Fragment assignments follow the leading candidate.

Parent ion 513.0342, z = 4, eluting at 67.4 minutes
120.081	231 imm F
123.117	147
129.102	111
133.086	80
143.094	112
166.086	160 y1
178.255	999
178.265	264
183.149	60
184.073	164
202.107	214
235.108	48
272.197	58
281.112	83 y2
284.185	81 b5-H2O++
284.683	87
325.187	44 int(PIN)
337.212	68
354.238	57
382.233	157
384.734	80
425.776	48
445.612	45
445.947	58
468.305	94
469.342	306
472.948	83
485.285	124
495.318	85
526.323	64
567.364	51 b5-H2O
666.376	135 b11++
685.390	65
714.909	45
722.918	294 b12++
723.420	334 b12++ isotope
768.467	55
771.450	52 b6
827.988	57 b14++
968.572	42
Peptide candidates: {"IKNKTWKFVEGLPINDF": "90%"}
Chemical formula: C98H149N23O25 | Calculated mass: 2048.1095 Da | Error: -0.9 ppm | Cleavages seen: 6 of 16 | Source protein: Malate dehydrogenase, cytoplasmic (MDH1, P40925) | Position in protein: 292-308 | Order not fixed by the main ion series: I1-W6, K7-G11, P13-I14

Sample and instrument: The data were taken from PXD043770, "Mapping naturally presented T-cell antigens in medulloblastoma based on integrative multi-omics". Origin (species): Homo sapiens. Tissue lysed in CHAPS buffer; HLA-I (W6/32) and HLA-II (Tü39/L243) immunoaffinity purification, TFA elution, ultrafiltration; some ZipTip C18 desalted, others direct injection; label-free DDA on Orbitrap Fusion Lumos. Sample details: material: brain tumor tissue; clinical group: medulloblastoma; extract: HLA class II immunoprecipitation (Tü39 and L243). These peptides were analyzed without prior protease digestion. Fragmentation: HCD; instrument: Orbitrap Fusion Lumos.